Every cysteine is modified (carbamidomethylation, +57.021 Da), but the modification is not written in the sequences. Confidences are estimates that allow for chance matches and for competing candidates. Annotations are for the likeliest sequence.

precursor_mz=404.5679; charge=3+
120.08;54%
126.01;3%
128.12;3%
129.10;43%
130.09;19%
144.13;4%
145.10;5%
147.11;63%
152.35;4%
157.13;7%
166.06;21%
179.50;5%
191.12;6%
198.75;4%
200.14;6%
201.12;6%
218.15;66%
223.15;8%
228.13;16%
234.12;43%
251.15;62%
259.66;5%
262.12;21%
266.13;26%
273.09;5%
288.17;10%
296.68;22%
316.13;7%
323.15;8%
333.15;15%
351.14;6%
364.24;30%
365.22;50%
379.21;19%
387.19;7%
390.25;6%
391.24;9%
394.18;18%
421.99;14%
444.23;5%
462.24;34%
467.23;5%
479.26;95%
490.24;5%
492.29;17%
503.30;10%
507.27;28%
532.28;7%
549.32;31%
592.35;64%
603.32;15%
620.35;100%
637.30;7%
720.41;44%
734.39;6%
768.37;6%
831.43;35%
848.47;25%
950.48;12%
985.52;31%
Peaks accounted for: 147.11 = y_1; 218.15 = y_2; 365.22 = y_3; 479.26 = y_4; 592.35 = y_5; 720.41 = y_7; 848.47 = y_8; 985.52 = y_9; 364.24 = b_3; 492.29 = b_4; 549.32 = b_5; 620.35 = b_6; 129.10 = y_1-18; 130.09 = y_1-17; 200.14 = y_2-18; 201.12 = y_2-17; 462.24 = y_4-17; 831.43 = y_8-17; 532.28 = b_5-17; 603.32 = b_6-17; 223.15 = internal LH-28; 228.13 = internal IN; 234.12 = internal NF-28; 251.15 = internal LH; 262.12 = internal NF; 266.13 = internal HQ; 323.15 = internal HQG; 379.21 = internal LHQ; 394.18 = internal HQGA; 120.08 = immonium F
Best match: LLHQGAINFAK
Confidence: near certain
Modifications: none
Monoisotopic mass: 1210.6822 Da
Explained intensity: 81%
Cleavages seen: 9 of 10
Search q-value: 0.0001
Order not shown by the fragments: none

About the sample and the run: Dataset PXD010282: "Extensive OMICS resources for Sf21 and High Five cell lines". The study's record names Spodoptera frugiperda and Trichoplusia ni. Recorded for this sample: strain: High Five; material: cells; extract: tryptic peptides, high pH reversed-phase prefractionated; method: MaxQuant Andromeda peak list, HCD FTMS. Digestion was done with trypsin. Fragments with a clear isotope pattern were recalculated as singly charged ions.